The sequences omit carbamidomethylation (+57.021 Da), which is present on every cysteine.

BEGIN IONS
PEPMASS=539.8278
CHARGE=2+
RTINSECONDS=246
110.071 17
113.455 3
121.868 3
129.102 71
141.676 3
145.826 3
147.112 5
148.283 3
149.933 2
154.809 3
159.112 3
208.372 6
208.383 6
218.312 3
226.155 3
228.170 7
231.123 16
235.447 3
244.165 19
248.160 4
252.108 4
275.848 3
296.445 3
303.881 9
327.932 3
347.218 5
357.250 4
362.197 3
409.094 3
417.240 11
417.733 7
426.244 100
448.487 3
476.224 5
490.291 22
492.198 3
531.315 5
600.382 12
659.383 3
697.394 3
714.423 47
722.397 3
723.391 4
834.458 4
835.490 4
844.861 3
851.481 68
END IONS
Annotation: y1 = 147.112, y2 = 244.165, y3 = 357.250, y5 = 600.382, y6 = 714.423, y7 = 851.481, y7(2+) = 426.244, y8(2+) = 490.291, b2 = 228.170, b6 = 722.397, b7 = 835.490, y1-18 = 129.102, y2-18 = 226.155, y6-17 = 697.394, y7-17 = 834.458, y7-18(2+) = 417.240, y7-17(2+) = 417.733, b3-18 = 347.218, p-17(2+) = 531.315, internal HN = 252.108, H immonium = 110.071
Shortlist:
* VKHNSRLPK, near certain, 99%
Formula: C47H83N17O12 | Calculated monoisotopic mass: 1077.6407 Da | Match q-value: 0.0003 | Protein: Latexin (LXN, Q9BS40) | Organism: Homo sapiens | Neutral mass: 1077.641 Da

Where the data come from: The origin of the sample is Homo sapiens. Experimental condition: material: right atrium biopsy; clinical group: mitral valve regurgitation; fraction: 12. enzyme=trypsin. Measured on Q Exactive (HCD).